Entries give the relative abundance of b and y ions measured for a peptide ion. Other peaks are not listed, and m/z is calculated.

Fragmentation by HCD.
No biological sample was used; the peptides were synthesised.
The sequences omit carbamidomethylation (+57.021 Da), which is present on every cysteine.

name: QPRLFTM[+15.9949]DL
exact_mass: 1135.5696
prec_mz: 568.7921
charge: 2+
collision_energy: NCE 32
mz_values: [132.102,247.129,382.220,394.164,495.212,495.304,503.245,642.372,743.420,890.455,911.466,1005.482,1008.518]
intensity_values: [61,100,16,28,13,9,76,41,37,39,6,42,12]
annotation: ["y1","y2","b3","y3","y4","b4","b8^2+","b5","b6","b7","y7","b8","y8"]

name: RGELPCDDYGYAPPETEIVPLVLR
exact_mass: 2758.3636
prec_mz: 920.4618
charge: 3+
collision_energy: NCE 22
mz_values: [175.119,288.203,299.208,343.172,456.257,553.309,582.243,597.408,633.377,663.775,681.903,696.477,699.293,713.340,717.422,747.820,809.561,828.367,911.391,938.603,943.394,975.912,1032.454,1039.651,1106.457,1163.479,1265.746,1326.542,1362.799,1397.579,1433.836]
intensity_values: [1,1,1,1,3,1,2,9,1,5,100,4,8,1,7,2,4,1,1,3,2,1,1,2,1,3,5,4,9,28,1]
annotation: ["y1","y2","y5^2+","b3","b4","b5","b10^2+","y5","y11^2+","b11^2+","y12^2+","y6","b12^2+","b6","y13^2+","b13^2+","y7","b7","b16^2+","y8","b8","b17^2+","b18^2+","y9","b9","b10","y11","b11","y12","b12","y13"]

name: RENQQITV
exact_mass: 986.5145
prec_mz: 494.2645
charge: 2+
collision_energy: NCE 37
mz_values: [118.086,219.134,264.630,286.151,328.659,385.201,400.194,435.725,528.253,656.311,769.395,870.443]
intensity_values: [15,47,30,10,3,1,24,4,48,100,19,4]
annotation: ["y1","y2","b4^2+","b2","b5^2+","b6^2+","b3","b7^2+","b4","b5","b6","b7"]

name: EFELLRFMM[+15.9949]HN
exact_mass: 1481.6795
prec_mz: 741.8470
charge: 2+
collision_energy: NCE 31
mz_values: [133.061,270.120,277.118,406.161,417.155,519.245,539.270,548.196,603.792,607.291,632.329,675.820,677.326,695.264,788.430,851.365,935.499,964.449,1066.539,1077.533,1206.576,1213.574]
intensity_values: [15,100,28,43,24,13,17,6,22,10,6,59,27,11,28,23,15,28,56,14,13,99]
annotation: ["y1","y2","b2","b3","y3","b4","y8^2+","y4","y9^2+","b9^2+","b5","b10^2+","y10^2+","y5","b6","y6","b7","y7","b8","y8","y9","b9"]

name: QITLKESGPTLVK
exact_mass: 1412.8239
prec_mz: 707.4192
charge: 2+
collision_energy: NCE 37
mz_values: [147.113,242.150,246.181,343.198,359.265,557.366,614.387,701.419,830.462,958.557,1071.641,1172.688]
intensity_values: [100,44,51,13,11,26,26,49,53,51,33,43]
annotation: ["y1","b2","y2","b3","y3","y5","y6","y7","y8","y9","y10","y11"]

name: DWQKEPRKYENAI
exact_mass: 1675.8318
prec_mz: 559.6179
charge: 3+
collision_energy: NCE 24
mz_values: [132.102,159.095,203.139,302.114,317.182,430.172,495.772,534.783,558.267,560.293,616.315,624.341,680.836,687.310,688.370,737.857,773.376]
intensity_values: [12,1,6,10,1,4,63,1,3,100,2,11,7,22,18,13,35]
annotation: ["y1","imm(W)","y2","b2","y3","b3","y8^2+","b8^2+","b4","y9^2+","b9^2+","y10^2+","b10^2+","b5","y11^2+","b11^2+","b12^2+"]

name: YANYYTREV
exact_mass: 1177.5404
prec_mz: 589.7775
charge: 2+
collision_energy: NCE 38
mz_values: [118.086,235.108,349.151,403.230,504.278,512.214,667.341,830.404,944.447,1015.484]
intensity_values: [6,23,25,16,61,2,100,57,91,48]
annotation: ["y1","b2","b3","y3","y4","b4","y5","y6","y7","y8"]

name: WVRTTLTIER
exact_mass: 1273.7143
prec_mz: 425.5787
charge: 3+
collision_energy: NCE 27
mz_values: [175.119,209.126,259.650,272.156,304.162,322.679,379.221,417.240,417.246,486.287,495.291,518.293,543.304,544.825,631.377,644.352,757.436,858.483]
intensity_values: [32,4,8,3,22,4,2,43,43,4,21,84,7,100,12,26,14,2]
annotation: ["y1","y3^2+","y4^2+","b4^2+","y2","b5^2+","b6^2+","y7^2+","y3","b8^2+","y8^2+","y4","b4","y9^2+","y5","b5","b6","b7"]